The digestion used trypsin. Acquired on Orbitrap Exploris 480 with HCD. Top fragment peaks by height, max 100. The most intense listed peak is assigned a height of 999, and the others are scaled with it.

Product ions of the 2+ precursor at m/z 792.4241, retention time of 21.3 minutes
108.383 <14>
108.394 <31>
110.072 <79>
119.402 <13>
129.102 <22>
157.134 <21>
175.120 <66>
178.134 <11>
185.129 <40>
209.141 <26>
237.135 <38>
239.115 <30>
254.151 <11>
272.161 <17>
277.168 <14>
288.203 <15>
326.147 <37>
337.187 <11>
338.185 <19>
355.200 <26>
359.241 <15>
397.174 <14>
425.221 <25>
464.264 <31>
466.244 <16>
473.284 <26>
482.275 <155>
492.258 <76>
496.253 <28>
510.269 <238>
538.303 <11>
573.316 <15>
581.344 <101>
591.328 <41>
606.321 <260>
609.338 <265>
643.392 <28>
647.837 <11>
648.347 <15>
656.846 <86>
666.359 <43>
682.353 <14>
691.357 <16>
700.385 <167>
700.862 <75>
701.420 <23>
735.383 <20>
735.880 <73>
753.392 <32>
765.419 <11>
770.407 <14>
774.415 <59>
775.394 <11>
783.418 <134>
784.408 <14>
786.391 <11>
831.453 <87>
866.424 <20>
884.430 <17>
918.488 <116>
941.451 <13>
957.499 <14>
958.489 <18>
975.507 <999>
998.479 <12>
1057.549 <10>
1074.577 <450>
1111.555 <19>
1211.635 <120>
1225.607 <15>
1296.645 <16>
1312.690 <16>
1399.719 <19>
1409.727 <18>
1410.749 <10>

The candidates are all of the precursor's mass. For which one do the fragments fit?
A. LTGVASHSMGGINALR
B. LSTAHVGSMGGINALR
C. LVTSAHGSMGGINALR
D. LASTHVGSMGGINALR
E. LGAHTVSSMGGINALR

Answer: D

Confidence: 99%
Fragment matches: 975.507 -> y10, 1074.577 -> y11, 609.338 -> b6, 606.321 -> y12++, 510.269 -> b5, 482.275 -> a5, 783.418 -> precursor-H2O++, 1211.635 -> y12, 918.488 -> y9, 581.344 -> a6, 831.453 -> y8, 656.846 -> y13++, 110.072 -> Imm-H, 492.258 -> b5-H2O, 735.880 -> y15++, 175.120 -> y1, 666.359 -> b7, 591.328 -> b6-H2O, 185.129 -> b2, 237.135 -> internal HV, 326.147 -> internal STH, 753.392 -> b8, 239.115 -> internal TH, 643.392 -> y6, 209.141 -> internal HV-CO, 473.284 -> y4, 355.200 -> b4-H2O, 157.134 -> a2, 735.383 -> b8-H2O, 866.424 -> b9-H2O, 338.185 -> internal THV, 1399.719 -> y14, 1111.555 -> b12, 958.489 -> y10-NH3, 1409.727 -> b15, 884.430 -> b9, 272.161 -> b3, 691.357 -> y14-H2O++, 1312.690 -> y13, 1296.645 -> b14, 359.241 -> y3, 648.347 -> b7-H2O, 288.203 -> y2, 1225.607 -> b13, 957.499 -> y10-H2O, 941.451 -> b10, 998.479 -> b11, 254.151 -> b3-H2O, 647.837 -> y13-H2O++, 1057.549 -> y11-NH3